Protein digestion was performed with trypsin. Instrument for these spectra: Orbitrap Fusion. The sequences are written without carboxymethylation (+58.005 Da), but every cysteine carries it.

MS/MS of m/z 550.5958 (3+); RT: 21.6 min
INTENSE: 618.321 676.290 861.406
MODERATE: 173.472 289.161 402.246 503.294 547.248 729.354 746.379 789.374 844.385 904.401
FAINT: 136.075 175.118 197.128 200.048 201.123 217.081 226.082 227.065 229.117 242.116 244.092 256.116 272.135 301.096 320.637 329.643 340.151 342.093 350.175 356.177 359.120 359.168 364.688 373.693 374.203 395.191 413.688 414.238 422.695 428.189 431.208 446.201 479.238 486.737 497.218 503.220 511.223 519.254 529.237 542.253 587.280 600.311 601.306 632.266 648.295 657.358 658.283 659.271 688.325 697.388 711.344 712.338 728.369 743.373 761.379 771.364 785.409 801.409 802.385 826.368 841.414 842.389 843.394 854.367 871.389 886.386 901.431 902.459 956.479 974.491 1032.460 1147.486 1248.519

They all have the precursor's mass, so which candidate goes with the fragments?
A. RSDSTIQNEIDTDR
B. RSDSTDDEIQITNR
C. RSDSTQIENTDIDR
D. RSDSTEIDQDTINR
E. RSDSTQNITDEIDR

The answer is D. Matched b and y ions per candidate: 4 for A, 7 for B, 4 for C, 19 for D and 4 for E.

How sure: 99%
Matched peaks: 175.118 is y1 | 201.123 is internal ID-CO | 217.081 is internal DT | 229.117 is internal ID | 244.092 is internal DQ | 272.135 is y2-NH3 | 289.161 is y2 | 329.643 is b6-H2O++ | 359.120 is internal DQD | 359.168 is b3 | 364.688 is y6-H2O++ | 373.693 is y6++ | 395.191 is b7++ | 402.246 is y3 | 422.695 is y7-NH3++ | 428.189 is b4-H2O | 431.208 is y7++ | 446.201 is b4 | 479.238 is y8-NH3++ | 503.294 is y4 | 519.254 is a5 | 529.237 is b5-H2O | 547.248 is b5 | 600.311 is y5-H2O | 618.321 is y5 | 648.295 is a6 | 658.283 is b6-H2O | 676.290 is b6 | 728.369 is y6-H2O | 729.354 is y6-NH3 | 746.379 is y6 | 761.379 is a7 | 771.364 is b7-H2O | 789.374 is b7 | 843.394 is y7-H2O | 844.385 is y7-NH3 | 861.406 is y7 | 886.386 is b8-H2O | 904.401 is b8 | 956.479 is y8-H2O | 974.491 is y8 | 1032.460 is b9 | 1147.486 is b10